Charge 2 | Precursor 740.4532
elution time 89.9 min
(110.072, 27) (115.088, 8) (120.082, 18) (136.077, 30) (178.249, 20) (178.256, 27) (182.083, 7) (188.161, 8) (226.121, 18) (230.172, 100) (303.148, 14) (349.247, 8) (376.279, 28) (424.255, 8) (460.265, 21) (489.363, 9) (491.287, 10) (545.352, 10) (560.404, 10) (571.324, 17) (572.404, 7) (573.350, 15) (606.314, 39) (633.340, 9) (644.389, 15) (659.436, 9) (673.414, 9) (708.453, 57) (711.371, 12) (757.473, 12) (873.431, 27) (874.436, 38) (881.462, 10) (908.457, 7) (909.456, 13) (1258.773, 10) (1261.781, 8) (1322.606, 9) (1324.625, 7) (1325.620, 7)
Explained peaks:
230.172,cleaved tag
708.453,p-CH4SO++
376.279,y(1)
460.265,b(2)
573.350,b(3)
644.389,b(4)
757.473,b(5)
545.352,a(3)
489.363,y(2)
659.436,y(4)-CH4SO
572.404,y(3)-CH4SO
ID: (tmt)-TEIALSM(ox)LK(tmt)
Confidence: 0.99
Other candidates: none close
PTMs: a TMT 6/10/11-plex tag on the N-terminus, oxidation on M7 and a TMT 6/10/11-plex tag on K9; Precursor error: +9.1 ppm; Intensity explained: 39%; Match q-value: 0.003; Source protein: Transposase (Dhaf_4711, B8FXV5); Taxon: Desulfitobacterium hafniense; Measured neutral mass: 1478.892 Da

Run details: Biological source: Desulfitobacterium hafniense DCB-2. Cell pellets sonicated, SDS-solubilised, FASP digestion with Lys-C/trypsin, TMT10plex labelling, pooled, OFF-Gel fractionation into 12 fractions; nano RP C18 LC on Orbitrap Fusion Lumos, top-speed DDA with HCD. Experimental condition: strain: DCB-2; material: cells; extract: OFF-Gel peptide fraction; fraction: 05. Digest: trypsin. Fragmentation by HCD; spectra measured on Orbitrap Fusion Lumos.